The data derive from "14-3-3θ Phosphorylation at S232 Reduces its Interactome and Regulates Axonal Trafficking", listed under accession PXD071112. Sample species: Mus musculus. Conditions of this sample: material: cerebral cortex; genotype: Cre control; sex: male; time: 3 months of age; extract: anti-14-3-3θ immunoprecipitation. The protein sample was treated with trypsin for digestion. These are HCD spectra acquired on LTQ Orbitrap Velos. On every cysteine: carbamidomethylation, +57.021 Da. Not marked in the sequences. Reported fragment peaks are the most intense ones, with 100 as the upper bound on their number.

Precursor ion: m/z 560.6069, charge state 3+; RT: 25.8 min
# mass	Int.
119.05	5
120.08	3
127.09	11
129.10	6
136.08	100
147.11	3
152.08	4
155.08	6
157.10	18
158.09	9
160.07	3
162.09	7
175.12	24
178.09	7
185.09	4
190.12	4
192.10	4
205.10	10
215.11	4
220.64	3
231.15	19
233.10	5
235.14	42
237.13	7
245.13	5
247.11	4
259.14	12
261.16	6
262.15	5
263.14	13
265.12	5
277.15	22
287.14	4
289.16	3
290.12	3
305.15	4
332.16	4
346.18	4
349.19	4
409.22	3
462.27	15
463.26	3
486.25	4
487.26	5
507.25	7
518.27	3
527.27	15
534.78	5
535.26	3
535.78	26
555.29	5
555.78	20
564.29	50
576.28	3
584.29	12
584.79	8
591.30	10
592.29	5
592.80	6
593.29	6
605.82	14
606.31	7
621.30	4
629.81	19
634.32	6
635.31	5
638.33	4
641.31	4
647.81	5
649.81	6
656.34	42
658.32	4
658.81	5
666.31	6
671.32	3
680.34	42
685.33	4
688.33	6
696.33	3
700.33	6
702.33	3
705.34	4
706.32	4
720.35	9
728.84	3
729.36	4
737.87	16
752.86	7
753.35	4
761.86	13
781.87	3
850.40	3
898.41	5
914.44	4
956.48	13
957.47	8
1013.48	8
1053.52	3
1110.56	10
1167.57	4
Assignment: [Acetyl]-VYTM[Oxidation]GPPREELSSR - good
PTMs: acetylation on the N-terminus and oxidation on M4; Chemical formula: C71H114N20O25S; Calculated mass: 1678.7985 Da; Mass error: +0.2 ppm; Intensity explained: 44%; Backbone bonds with an ion: 10 of 13; Measured neutral mass: 1678.799 Da
Ion assignments: 175.12 [y1+]; 262.15 [y2+]; 349.19 [y3+]; 462.27 [y4+]; 591.30 [y5+]; 720.35 [y6+]; 487.26 [y8++]; 535.78 [y9++]; 564.29 [y10++]; 688.33 [y12++]; 305.15 [b2+]; 666.31 [b11++]; 753.35 [b13++]; 158.09 [y1-NH3+]; 245.13 [y2-NH3+]; 702.33 [y6-H2O+]; 956.48 [y8-NH3+]; 1053.52 [y9-NH3+]; 527.27 [y9-NH3++]; 1110.56 [y10-NH3+]; 555.29 [y10-H2O++]; 555.78 [y10-NH3++]; 656.34 [y12-CH4SO++]; 287.14 [b2-H2O+]; 277.15 [a2+]; 136.08 [immonium Y]